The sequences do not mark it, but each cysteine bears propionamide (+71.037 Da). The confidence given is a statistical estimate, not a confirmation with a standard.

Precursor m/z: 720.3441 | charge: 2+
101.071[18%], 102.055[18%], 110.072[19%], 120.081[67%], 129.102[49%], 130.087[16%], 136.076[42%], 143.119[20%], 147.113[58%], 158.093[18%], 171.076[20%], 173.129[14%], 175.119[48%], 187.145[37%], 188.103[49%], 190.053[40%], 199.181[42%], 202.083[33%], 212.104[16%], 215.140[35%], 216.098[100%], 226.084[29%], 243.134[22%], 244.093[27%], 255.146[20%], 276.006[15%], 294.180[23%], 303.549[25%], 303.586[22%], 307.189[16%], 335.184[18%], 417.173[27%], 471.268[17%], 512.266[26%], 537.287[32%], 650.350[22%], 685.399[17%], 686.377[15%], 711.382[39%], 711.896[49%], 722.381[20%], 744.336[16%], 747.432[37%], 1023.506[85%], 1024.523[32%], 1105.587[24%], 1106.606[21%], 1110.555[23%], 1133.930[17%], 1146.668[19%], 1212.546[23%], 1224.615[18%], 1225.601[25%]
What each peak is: 101.071 is imm. Q, 102.055 is imm. E, 120.081 is imm. F, 129.102 is y1-H2O, 130.087 is y1-NH3, 147.113 is y1, 188.103 is a2, 216.098 is b2, 294.180 is y2, 417.173 is b4, 512.266 is y8 2+, 650.350 is y5, 1023.506 is y8, 1110.555 is y9
Top hit: NTNSPEFDQLFK
Confidence: 99%
Mods: none
Formula: C64H94N16O22
Theoretical neutral mass: 1438.6729 Da
Share of listed intensity explained: 37%
Bond coverage: 6 of 11
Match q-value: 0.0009
Organism: Bos taurus

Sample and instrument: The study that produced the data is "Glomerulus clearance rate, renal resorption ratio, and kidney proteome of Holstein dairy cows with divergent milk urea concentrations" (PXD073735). This sample is of Bos taurus origin. Experimental condition: strain: German Holstein; material: kidney cortex and medulla; medium: total mixed ration, 15% crude protein. Proteolytic enzyme: trypsin. Spectra were acquired on Q Exactive HF.